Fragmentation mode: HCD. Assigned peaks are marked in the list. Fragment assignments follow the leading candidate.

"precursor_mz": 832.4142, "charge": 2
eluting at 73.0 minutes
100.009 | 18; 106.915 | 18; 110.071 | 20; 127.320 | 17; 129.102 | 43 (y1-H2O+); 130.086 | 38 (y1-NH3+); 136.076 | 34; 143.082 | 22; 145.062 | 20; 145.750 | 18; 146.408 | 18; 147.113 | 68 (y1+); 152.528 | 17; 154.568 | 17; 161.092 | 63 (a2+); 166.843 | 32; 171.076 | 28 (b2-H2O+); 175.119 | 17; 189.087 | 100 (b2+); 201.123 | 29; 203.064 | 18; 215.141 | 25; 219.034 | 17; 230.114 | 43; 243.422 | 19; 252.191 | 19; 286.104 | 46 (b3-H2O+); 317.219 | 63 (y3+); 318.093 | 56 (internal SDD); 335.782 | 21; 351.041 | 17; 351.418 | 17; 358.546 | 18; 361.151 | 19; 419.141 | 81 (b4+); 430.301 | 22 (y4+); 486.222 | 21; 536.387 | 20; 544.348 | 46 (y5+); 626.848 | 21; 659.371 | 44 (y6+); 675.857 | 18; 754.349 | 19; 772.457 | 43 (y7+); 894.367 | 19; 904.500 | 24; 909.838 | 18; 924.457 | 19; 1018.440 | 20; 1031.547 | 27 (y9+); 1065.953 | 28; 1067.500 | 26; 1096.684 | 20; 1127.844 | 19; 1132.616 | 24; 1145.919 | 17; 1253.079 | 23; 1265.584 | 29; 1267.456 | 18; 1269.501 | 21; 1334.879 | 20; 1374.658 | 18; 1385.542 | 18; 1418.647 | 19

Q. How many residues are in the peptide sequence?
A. Its length is 15 residues.

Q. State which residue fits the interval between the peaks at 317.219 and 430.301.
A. The separation is 113.082, consistent with leucine or isoleucine (L/I) at residue mass 113.084.

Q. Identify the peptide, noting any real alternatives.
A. TSDDLTQMLDNLGLK (99%)

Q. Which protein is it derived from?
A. Histamine N-methyltransferase (HNMT, P50135), residues 200 to 214.

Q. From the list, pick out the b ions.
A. b2 and b4.

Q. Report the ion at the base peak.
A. m/z 189.087 corresponds to b2+, i.e. the first 2 residues (TS), charge 1+.